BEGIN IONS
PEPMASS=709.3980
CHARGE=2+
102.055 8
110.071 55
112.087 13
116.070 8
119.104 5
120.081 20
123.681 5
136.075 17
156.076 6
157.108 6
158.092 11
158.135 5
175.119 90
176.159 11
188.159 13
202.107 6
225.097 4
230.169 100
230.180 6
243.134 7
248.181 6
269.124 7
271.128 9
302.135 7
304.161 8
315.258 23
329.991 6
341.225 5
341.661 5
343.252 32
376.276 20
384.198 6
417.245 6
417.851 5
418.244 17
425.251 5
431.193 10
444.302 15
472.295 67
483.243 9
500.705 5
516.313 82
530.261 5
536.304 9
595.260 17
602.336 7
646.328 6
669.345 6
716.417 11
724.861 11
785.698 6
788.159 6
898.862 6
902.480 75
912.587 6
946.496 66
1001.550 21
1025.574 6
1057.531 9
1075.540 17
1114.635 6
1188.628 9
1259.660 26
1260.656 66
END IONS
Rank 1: [TMT6plex]-LEPFADVLER
Certainty: very high, 99%
Monoisotopic mass: 1416.7816 Da
Precursor mass error: -0.1 ppm
Backbone bonds with an ion: 7 of 9
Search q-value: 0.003
Organism: Nematostella vectensis
Order not fixed by the main ion series: P3-F4, A5-D6
Identified fragments:
102.055	immonium E
112.087	immonium R-NH3
120.081	immonium F
157.108	y1-H2O
158.092	y1-NH3
175.119	y1
230.169	whole tag
243.134	internal LE
304.161	y2
315.258	a1
343.252	b1
417.245	y3
431.193	internal PFAD
444.302	a2
472.295	b2
516.313	y4
530.261	internal PFADV
716.417	b4
902.480	b6
946.496	y8
1001.550	b7
1057.531	y9-H2O
1075.540	y9
1114.635	b8

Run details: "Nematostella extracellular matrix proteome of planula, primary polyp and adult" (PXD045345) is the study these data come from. Sample source (organism): Nematostella vectensis. Sample details: material: decellularized mesoglea (extracellular matrix). Proteins were subjected to digestion with trypsin. Analysis was carried out on Q Exactive.